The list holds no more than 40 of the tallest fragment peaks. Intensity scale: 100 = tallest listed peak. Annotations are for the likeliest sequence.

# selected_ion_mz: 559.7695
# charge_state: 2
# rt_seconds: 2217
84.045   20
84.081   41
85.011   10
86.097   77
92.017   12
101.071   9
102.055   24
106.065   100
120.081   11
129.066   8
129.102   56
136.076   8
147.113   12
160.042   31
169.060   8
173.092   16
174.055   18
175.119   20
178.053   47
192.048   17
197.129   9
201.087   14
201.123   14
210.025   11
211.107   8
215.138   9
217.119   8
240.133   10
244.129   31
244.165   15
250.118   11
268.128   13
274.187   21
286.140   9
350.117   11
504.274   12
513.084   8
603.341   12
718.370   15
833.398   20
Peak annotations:
m/z 175.119: y1+
m/z 274.187: y2+
m/z 504.274: y4+
m/z 603.341: y5+
m/z 718.370: y6+
m/z 833.398: y7+
m/z 286.140: b2+
m/z 244.129: y4-NH3++
m/z 268.128: b2-H2O+
m/z 84.045: imm E-H2O
m/z 84.081: imm K-NH3
m/z 102.055: imm E
Matches:
1) (fo)-EKDDVTEVR 70%
2) EK(fo)DDVTEVR 10%
3) none of these 20%
Positional isomers that this scan does not fully resolve.

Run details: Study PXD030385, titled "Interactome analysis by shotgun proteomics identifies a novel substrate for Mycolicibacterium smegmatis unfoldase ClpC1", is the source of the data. The specimen is from Mycolicibacterium smegmatis MC2 155. Experimental condition: strain: MC2155; treatment: anti-FLAG co-immunoprecipitation. Digest: trypsin. Acquisition instrument: Q Exactive.